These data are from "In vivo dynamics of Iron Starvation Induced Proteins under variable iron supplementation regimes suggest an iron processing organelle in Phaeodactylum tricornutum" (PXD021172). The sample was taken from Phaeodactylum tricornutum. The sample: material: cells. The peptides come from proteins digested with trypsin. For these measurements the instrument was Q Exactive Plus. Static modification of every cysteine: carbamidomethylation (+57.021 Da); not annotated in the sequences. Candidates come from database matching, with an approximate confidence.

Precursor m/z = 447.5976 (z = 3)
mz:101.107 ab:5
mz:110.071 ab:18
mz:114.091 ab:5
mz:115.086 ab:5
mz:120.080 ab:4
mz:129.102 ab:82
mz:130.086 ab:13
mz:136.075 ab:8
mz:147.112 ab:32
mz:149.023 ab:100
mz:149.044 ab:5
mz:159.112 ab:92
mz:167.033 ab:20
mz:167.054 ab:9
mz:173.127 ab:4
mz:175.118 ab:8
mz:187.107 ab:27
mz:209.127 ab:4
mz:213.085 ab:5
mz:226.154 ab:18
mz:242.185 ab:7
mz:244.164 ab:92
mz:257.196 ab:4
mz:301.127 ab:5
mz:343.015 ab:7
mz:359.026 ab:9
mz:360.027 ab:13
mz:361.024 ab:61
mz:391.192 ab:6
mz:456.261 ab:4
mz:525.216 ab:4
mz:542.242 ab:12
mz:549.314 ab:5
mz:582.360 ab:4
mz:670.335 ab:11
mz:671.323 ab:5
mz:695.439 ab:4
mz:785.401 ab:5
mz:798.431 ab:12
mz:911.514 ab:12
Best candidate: SVIKKPDLTDPK (90%)
Modified residues: none; Calculated monoisotopic mass: 1339.7711 Da; Matched intensity: 53%; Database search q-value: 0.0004; Taxon: Phaeodactylum tricornutum; Neutral mass: 1339.771 Da
Marked peaks: 101.107 imm K; 129.102 y1-H2O; 130.086 y1-NH3; 147.112 y1; 159.112 a2; 187.107 b2; 226.154 y2-H2O; 244.164 y2; 542.242 internal PDLTD; 549.314 b10^2+; 670.335 y6-H2O; 671.323 y6-NH3; 785.401 y7